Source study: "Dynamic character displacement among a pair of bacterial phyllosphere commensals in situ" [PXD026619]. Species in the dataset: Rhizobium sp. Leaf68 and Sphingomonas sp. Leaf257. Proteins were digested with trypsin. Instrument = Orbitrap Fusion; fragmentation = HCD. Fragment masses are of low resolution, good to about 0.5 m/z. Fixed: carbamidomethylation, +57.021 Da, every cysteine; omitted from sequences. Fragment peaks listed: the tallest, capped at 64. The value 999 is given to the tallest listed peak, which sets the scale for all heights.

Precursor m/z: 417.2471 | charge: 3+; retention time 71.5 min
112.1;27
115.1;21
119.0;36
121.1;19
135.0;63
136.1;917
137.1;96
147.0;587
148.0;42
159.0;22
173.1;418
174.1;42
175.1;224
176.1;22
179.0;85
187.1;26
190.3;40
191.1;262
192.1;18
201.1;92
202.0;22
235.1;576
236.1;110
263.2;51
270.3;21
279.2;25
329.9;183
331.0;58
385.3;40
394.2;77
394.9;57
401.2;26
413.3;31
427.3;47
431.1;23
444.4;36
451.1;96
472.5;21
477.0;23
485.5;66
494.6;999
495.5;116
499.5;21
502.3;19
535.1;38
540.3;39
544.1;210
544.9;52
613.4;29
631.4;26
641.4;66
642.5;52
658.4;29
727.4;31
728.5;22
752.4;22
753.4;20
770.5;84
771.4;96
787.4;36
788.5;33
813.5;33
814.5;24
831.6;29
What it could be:
1. YVSIETILRR | 99%
Chemical formula: C56H96N16O16; Theoretical neutral mass: 1248.7190 Da; Error: +0.4 ppm; Explained intensity: 51%; Cleavages seen: 6 of 9; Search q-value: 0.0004; Protein match: Polyphosphate kinase (ppk, A0ABU5LLJ1); Stretches of unproven order: S3-I4, T6-I7, L8-R9
Assigned peaks: y1 (175.1) | y3 (444.4) | y5 (658.4) | y5^2 (329.9) | y6 (787.4) | y8^2 (494.6) | y9^2 (544.1) | b2 (263.2) | y6-NH3 (770.5) | a2 (235.1) | y7^2 or b8-H2O^2 (451.1) | immonium Y (136.1)